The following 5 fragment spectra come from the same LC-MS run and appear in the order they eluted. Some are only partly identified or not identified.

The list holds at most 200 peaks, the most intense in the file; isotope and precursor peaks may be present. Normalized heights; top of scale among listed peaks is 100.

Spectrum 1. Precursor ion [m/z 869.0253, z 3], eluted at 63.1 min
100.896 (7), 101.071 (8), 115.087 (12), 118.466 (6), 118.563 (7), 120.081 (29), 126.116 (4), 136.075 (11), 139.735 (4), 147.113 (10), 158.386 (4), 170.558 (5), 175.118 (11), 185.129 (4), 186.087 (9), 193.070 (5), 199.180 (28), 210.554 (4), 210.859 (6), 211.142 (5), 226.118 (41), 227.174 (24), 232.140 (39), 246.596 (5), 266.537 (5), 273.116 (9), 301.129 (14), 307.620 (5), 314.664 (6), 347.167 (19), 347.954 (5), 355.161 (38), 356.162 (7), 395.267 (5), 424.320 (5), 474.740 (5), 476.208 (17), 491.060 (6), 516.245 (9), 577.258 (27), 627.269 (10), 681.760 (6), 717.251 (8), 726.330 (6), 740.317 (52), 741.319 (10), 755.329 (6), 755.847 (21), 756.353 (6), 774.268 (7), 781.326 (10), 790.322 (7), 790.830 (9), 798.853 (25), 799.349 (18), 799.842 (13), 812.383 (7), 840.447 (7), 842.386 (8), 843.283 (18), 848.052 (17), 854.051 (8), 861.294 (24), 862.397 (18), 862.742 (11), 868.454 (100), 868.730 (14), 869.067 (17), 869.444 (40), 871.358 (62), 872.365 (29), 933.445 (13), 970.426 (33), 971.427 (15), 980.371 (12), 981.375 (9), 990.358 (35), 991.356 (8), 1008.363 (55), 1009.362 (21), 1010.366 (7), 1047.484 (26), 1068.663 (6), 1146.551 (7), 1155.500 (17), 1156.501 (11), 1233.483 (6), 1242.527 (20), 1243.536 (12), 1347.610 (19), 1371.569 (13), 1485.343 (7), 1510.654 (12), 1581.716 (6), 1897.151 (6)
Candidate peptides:
- YHDDGEGSFPQESGQVMYTEN(+0.98)GR isolated at M+1, probability 0.90
Calculated monoisotopic mass: 2603.0507 Da
Species: Marchantia polymorpha
Fragment ions: 871.358 y7, 1008.363 b9, 740.317 y6, 226.118 internal PQ, 232.140 y2, 355.161 internal PQE, 990.358 b9-H2O, 970.426 y8, 872.365 y7 iso1, 120.081 F immonium, 577.258 y5, 798.853 y14^2+, 861.294 b8, 1009.362 b9 iso1, 1242.527 y11, 347.167 y3, 843.283 b8-H2O, 799.349 y14^2+ iso1, 1155.500 y10, 476.208 y4, 971.427 y8 iso1, 301.129 b2, 1371.569 y12, 1243.536 y11 iso1, 980.371 a9, 1156.501 y10 iso1, 175.118 y1, 136.075 Y immonium, 741.319 y6 iso1, 627.269 internal PQESGQ, 273.116 internal SGQ, 186.087 internal GQ, 981.375 a9 iso1, 991.356 b9-H2O iso1, 717.251 b6, 101.071 Q immonium, 774.268 b7, 1010.366 b9 iso2, 356.162 internal PQE iso1, 681.760 b12^2+, 1233.483 b11

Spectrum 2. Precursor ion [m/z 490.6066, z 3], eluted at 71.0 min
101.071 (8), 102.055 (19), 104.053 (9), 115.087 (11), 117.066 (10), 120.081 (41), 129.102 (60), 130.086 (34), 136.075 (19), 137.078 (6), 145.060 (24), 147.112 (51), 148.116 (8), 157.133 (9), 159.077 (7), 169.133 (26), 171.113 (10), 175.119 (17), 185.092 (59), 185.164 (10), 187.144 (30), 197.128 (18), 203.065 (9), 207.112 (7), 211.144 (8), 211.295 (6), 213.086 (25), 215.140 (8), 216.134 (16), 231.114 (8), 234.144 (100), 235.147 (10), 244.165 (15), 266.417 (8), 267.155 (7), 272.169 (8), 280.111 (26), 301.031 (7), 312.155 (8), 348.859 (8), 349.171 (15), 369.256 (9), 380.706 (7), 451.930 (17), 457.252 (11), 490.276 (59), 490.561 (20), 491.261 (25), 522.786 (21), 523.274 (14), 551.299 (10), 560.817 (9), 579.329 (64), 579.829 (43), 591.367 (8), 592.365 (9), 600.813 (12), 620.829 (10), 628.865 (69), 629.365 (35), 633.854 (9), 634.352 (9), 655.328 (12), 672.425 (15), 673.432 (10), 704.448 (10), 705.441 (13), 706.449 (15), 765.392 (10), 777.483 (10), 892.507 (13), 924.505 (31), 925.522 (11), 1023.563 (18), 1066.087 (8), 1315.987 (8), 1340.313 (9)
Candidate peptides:
- DPVIRPLSELDSK isolated at M+1, probability 0.99
Calculated monoisotopic mass: 1467.7933 Da
Fragment ions: 234.144 y2, 628.865 y11^2+, 579.329 y10^2+, 129.102 y1-H2O, 185.092 a2, 147.112 y1, 579.829 y10^2+ iso1, 629.365 y11^2+ iso1, 130.086 y1-NH3, 213.086 b2, 522.786 y9^2+, 102.055 E immonium, 451.930 y12^3+, 216.134 y2-H2O, 349.171 y3, 655.328 internal PLSELD, 235.147 y2 iso1, 560.817 b10^2+, 312.155 b3, 148.116 y1 iso1

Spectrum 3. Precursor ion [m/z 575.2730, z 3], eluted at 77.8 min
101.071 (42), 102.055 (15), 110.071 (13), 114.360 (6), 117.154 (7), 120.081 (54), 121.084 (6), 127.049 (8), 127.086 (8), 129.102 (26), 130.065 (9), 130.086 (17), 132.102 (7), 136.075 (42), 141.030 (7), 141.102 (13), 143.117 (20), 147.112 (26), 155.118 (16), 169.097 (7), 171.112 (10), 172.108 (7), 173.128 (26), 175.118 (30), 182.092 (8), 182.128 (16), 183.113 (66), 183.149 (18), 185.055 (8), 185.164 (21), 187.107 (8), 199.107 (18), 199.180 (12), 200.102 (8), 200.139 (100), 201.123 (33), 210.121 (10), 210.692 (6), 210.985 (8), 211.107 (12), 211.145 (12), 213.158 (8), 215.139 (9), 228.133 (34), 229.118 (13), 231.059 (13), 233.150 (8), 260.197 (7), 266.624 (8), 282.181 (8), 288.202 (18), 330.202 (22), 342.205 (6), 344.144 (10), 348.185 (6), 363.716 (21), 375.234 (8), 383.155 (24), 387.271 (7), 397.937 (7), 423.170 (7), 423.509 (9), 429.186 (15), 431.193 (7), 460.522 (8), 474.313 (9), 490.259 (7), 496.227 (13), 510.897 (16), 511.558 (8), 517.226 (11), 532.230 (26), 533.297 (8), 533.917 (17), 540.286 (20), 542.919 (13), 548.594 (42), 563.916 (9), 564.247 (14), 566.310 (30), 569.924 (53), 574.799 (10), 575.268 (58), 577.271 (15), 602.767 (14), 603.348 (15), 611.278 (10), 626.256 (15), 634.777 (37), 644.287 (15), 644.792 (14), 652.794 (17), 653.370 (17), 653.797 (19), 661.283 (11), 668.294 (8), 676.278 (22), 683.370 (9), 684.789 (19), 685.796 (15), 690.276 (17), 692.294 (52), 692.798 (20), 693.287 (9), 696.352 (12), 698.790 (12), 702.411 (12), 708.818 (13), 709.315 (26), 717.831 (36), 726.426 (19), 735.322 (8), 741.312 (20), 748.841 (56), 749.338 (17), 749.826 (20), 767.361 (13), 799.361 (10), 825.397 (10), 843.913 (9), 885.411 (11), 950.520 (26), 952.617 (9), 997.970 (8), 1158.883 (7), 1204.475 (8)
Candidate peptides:
- NLIDN(+0.98)AEQEYEKEK, probability 0.95
Calculated monoisotopic mass: 1722.7948 Da
Species: Marchantia polymorpha
Fragment ions: 200.139 a2, 575.268 precursor^3+, 748.841 y12^2+, 692.294 y11^2+, 101.071 Q immonium, 136.075 Y immonium, 634.777 y10^2+, 228.133 b2, 129.102 y1-H2O, 147.112 y1, 692.798 y11^2+ iso1, 749.338 y12^2+ iso1, 130.086 y1-NH3, 102.055 E immonium, 577.271 y9^2+, 696.352 y5, 211.107 b2-NH3, 825.397 y6, 210.121 b2-H2O, 344.144 internal IDN(+0.98), 130.065 y2-NH3^2+, 533.297 y4

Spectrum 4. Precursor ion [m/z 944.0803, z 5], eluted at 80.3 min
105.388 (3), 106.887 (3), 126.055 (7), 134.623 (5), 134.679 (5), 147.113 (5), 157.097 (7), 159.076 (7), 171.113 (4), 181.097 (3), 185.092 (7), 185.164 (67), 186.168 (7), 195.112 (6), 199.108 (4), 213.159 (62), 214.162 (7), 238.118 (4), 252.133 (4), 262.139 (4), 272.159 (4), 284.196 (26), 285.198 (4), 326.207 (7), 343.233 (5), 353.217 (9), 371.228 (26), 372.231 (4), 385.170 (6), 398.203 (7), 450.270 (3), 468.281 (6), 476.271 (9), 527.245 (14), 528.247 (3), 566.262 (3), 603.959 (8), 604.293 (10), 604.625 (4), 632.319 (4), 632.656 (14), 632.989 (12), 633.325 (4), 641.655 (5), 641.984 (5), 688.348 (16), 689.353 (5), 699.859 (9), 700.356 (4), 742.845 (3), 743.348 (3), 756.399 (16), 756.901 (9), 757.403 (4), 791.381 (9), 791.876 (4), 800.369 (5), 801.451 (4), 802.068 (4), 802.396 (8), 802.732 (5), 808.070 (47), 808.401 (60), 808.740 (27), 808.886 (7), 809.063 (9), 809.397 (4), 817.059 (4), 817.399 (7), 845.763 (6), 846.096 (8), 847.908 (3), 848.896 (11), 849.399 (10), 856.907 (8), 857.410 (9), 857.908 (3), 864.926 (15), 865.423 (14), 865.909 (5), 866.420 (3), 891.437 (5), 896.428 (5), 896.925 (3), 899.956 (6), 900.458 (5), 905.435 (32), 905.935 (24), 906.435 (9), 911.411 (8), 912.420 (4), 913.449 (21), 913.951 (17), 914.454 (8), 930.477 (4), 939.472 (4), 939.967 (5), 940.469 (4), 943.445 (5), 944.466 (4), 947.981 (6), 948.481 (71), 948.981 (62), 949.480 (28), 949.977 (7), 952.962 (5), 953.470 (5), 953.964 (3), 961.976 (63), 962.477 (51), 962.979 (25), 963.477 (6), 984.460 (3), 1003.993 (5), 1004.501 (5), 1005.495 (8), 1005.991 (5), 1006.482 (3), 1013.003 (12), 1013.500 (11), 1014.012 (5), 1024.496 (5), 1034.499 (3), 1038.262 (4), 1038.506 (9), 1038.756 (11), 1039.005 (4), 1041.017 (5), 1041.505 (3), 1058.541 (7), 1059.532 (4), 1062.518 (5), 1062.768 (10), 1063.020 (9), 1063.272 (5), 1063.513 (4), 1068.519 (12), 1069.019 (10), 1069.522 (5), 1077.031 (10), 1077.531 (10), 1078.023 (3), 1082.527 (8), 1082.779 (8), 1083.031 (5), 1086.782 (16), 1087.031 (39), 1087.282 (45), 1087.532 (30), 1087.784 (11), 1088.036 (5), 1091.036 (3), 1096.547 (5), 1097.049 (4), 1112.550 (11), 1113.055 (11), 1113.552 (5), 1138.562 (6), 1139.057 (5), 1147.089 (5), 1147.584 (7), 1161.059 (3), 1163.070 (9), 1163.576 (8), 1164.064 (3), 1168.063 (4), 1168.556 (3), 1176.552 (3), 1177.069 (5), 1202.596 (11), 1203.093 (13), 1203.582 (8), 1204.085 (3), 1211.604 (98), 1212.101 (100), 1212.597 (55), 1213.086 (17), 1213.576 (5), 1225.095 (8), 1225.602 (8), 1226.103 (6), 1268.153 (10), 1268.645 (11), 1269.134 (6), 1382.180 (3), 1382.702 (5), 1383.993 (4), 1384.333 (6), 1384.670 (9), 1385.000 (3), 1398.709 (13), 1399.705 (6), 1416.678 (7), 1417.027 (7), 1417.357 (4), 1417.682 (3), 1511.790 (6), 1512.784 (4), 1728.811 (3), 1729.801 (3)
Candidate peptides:
- VIASPPPPPEQHDEKETVDILPTAQEPTADLPQDKELPDTLDK isolated at M+2, probability 0.90
Calculated monoisotopic mass: 4713.3549 Da
Fragment ions: 1212.101 y22^2+ iso1, 1211.604 y22^2+, 948.481 y17^2+, 185.164 a2, 213.159 b2, 948.981 y17^2+ iso1, 808.401 y22^3+ iso1, 1212.597 y22^2+ iso2, 808.070 y22^3+, 949.480 y17^2+ iso2, 808.740 y22^3+ iso2, 371.228 b4, 284.196 b3, 913.449 y8-NH3, 756.399 y13^2+, 688.348 y6, 632.656 y17^3+, 527.245 internal PTAQE, 1398.709 y12, 1203.093 y22-H2O^2+ iso1, 1013.003 y18^2+, 632.989 y17^3+ iso1, 1068.519 b30^3+, 1112.550 y20^2+, 1013.500 y18^2+ iso1, 1113.055 y20^2+ iso1, 1202.596 y22-H2O^2+, 1077.531 y19^2+ iso1, 1077.031 y19^2+, 1163.070 y21^2+, 476.271 y4, 756.901 y13^2+ iso1, 699.859 y12^2+, 353.217 b4-H2O, 846.096 y23^3+ iso1, 914.454 y8-NH3 iso1, 1163.576 y21^2+ iso1, 159.076 internal AS, 398.203 internal PTAQ, 1147.584 b21^2+ iso1, 157.097 internal SP-CO, 949.977 y17^2+ iso3, 214.162 b2 iso1, 186.168 a2 iso1, 185.092 internal SP, 1138.562 b32^3+, 1511.790 y13, 385.170 internal PTAD, 1399.705 y12 iso1, 899.956 y16^2+, 468.281 b5, 195.112 internal PP, 845.763 y23^3+, 939.967 y17-NH3^2+, 689.353 y6 iso1, 1003.993 y18-H2O^2+, 1004.501 y18-H2O^2+ iso1, 891.437 y16-NH3^2+, 1147.089 b21^2+, 147.113 y1, 343.233 a4, 1113.552 y20^2+ iso2, 900.458 y16^2+ iso1, 700.356 y12^2+ iso1, 633.325 y17^3+ iso2, 372.231 b4 iso1, 272.159 internal IAS, 285.198 b3 iso1, 939.472 y17-H2O^2+, 1512.784 y13 iso1, 262.139 y2, 757.403 y13^2+ iso2, 199.108 internal PT, 930.477 y8, 171.113 internal PT-CO, 940.469 y17-NH3^2+ iso1, 181.097 internal PT-H2O, 450.270 b5-H2O, 1078.023 y19^2+ iso2, 528.247 internal PTAQE iso1

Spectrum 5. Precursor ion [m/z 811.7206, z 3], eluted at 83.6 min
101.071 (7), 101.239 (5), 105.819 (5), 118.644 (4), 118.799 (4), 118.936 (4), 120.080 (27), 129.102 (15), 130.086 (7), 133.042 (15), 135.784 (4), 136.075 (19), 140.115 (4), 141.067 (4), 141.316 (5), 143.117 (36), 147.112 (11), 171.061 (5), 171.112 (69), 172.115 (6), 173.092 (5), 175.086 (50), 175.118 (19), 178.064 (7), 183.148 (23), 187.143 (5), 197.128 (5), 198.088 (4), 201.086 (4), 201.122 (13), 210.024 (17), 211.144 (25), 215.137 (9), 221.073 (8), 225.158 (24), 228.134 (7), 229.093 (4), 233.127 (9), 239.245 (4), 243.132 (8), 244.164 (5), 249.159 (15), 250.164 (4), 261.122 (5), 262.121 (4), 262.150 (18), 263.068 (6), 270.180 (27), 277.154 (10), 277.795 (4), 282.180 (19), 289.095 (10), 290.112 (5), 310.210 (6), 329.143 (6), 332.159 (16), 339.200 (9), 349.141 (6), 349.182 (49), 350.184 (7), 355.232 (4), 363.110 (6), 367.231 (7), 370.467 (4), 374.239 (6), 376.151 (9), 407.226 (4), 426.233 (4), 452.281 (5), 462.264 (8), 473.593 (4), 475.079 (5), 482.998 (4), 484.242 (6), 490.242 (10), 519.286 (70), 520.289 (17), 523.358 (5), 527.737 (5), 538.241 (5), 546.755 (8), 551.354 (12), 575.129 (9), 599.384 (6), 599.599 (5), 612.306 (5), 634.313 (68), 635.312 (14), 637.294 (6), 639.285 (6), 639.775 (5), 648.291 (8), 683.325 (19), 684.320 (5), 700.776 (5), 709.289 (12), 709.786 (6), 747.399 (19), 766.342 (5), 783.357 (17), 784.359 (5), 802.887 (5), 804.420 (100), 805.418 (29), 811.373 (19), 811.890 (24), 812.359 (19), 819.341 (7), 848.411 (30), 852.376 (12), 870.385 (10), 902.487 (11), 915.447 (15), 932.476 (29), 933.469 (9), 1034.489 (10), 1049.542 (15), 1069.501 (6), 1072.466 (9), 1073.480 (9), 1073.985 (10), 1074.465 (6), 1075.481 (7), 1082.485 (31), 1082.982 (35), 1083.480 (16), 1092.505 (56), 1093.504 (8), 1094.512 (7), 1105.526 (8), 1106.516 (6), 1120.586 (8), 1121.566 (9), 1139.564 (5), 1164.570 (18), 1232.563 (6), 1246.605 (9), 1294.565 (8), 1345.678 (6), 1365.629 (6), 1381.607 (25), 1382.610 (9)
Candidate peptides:
- GLVPLAGSNNESW(+15.99)C(+57.02)QGLDGLSSR, probability 0.75
Fragment ions: 804.420 y8, 519.286 y5, 171.112 b2, 634.313 y6, 1092.505 y10, 349.182 y3, 143.117 a2, 1082.982 y20^2+ iso1, 1082.485 y20^2+, 805.418 y8 iso1, 932.476 y9, 270.180 b3, 211.144 internal PL, 1381.607 y12, 183.148 internal PL-CO, 282.180 internal PLA, 747.399 y7, 175.118 y1, 262.150 y2, 520.289 y5 iso1, 332.159 y3-NH3, 1083.480 y20^2+ iso2, 915.447 y9-NH3, 133.042 C(cam) immonium, 635.312 y6 iso1, 201.122 internal LS, 551.354 b6, 289.095 internal C(+57.02)Q, 1382.610 y12 iso1, 339.200 internal PLAG, 462.264 y4, 1093.504 y10 iso1, 546.755 y10^2+, 1075.481 y10-NH3, 1094.512 y10 iso2, 350.184 y3 iso1, 367.231 b4, 101.071 Q immonium, 363.110 internal W(+15.99)C(+57.02), 639.285 y11-NH3^2+, 310.210 internal LVP, 172.115 b2 iso1, 523.358 a6, 1139.564 b12, 197.128 internal VP, 538.241 y10-NH3^2+, 290.112 internal SW(+15.99), 229.093 internal NN, 426.233 internal PLAGS

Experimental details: Sample source (organism): Marchantia polymorpha. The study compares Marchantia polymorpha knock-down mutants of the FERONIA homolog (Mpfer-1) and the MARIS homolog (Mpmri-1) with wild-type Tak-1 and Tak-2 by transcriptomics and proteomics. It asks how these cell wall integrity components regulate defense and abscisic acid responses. Experimental condition: run type: fraction series; material: thallus with rhizoids; pooled conditions: Tak-1, Tak-2, Mpfer-1, Mpmri-1; extract: strong cation exchange fractionation; fraction: SCX fraction 6. Protein cleavage by trypsin. Precursors were fragmented using HCD; instrument: Q Exactive Plus.